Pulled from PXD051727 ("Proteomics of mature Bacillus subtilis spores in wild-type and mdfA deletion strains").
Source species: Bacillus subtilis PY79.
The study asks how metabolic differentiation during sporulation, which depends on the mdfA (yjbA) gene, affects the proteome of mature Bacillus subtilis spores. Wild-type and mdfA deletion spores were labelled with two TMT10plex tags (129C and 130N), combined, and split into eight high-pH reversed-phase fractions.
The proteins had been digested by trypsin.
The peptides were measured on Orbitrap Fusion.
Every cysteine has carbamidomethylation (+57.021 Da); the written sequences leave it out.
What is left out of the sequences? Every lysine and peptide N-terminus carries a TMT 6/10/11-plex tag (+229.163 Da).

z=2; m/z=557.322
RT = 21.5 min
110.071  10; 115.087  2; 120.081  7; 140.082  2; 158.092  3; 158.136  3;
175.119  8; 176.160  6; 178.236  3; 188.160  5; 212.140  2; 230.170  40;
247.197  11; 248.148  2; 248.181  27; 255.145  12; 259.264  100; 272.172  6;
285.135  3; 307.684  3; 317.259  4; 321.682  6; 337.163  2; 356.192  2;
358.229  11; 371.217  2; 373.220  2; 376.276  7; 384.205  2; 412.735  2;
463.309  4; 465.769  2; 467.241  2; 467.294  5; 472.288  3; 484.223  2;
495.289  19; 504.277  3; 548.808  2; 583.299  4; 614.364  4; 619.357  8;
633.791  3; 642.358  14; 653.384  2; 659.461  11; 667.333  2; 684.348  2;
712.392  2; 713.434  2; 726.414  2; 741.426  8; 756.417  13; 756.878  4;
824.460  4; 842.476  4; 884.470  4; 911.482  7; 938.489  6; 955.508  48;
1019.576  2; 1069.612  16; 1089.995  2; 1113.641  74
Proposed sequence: QHFVTPR
Certainty: 99%
Modifications: only the fixed ones | Molecular formula: C48[13C]4H81N14[15N]O12 | Matched intensity: 46% | Bonds covered: 6 of 6 | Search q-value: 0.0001 | Source protein: Oligopeptide transport ATP-binding protein OppF (oppF, P24137) | Observed mass: 1112.629 Da | Residues the ladder does not order: none
Peak annotations: H immonium 110.07, F immonium 120.08, y1-NH3 158.09, y1 175.12, tag ion 230.17, y2-NH3 255.15, y2 272.17, y3-NH3 356.19, b1 358.23, b4²⁺ 371.22, y3 373.22, HFV internal 384.21, b5-H2O²⁺ 412.74, a2 467.29, y4 472.29, b2 495.29, precursor-NH3²⁺ 548.81, a3 614.36, y5 619.36, b3 642.36, a4 713.43, b4 741.43, y6 756.42, b5-H2O 824.46, b5 842.48, precursor 1113.64